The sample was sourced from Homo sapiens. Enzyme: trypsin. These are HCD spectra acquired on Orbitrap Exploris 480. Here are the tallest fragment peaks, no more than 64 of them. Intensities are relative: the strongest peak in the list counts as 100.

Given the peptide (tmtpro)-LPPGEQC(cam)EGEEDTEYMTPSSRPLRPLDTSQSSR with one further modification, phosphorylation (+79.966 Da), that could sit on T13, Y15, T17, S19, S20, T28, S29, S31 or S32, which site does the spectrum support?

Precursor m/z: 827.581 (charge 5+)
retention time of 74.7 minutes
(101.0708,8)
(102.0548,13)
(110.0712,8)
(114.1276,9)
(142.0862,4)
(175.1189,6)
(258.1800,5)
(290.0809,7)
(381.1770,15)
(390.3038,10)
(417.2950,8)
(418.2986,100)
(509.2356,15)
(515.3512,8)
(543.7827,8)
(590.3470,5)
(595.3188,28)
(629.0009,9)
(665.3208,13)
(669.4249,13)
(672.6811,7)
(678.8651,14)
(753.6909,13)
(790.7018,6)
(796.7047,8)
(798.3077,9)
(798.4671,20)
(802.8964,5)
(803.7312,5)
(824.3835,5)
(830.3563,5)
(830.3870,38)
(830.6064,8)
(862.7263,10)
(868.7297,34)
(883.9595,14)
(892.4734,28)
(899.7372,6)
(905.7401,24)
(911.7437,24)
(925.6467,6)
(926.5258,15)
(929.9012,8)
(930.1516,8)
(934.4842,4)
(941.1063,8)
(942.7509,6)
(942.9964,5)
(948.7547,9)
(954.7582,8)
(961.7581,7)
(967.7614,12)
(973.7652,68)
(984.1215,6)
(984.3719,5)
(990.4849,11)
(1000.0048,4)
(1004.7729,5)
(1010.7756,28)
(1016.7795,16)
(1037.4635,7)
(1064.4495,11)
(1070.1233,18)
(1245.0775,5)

The modification is located at Y15, i.e. (tmtpro)-LPPGEQC(cam)EGEEDTEY(ph)MTPSSRPLRPLDTSQSSR. Ion(s) y19+++ at 753.6909 and y20+++ at 796.7047: match for Y15, no match for T13. ion(s): y17+++ at 629.0009, y18+++ at 672.6811 and y17++ at 942.9964 | fits: Y15 | does not fit: T17. Take y16+++ at 595.3188, y17+++ at 629.0009 and y16++ at 892.4734: this evidence fits Y15 and not S19.

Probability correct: 0.90
Next best: (tmtpro)-LPPGEQC(cam)EGEEDT(ph)EYMTPSSRPLRPLDTSQSSR 0.05
What each peak is (first sequence): y1 = 175.12; y6 = 665.32; y9 = 990.48; y12++ = 678.87; y16++ = 892.47; y16+++ = 595.32; y17++ = 943.00; y17+++ = 629.00; y18+++ = 672.68; y19+++ = 753.69; y20+++ = 796.70; y21++ = 1245.08; y21+++ = 830.39; y22+++ = 868.73; y23+++ = 911.74; y24+++ = 954.76; y25+++ = 973.77; y26+++ = 1016.78; y27+++ = 1070.12; b1 = 418.30; b2 = 515.35; b4 = 669.42; b5 = 798.47; b6 = 926.53; y16-NH3++ = 883.96; y17-NH3++ = 934.48; y18-NH3++ = 1000.00; a1 = 390.30; internal C(cam)E = 290.08; internal PPGE = 381.18; internal PPGEQ = 509.24; immonium Q = 101.07; immonium E = 102.05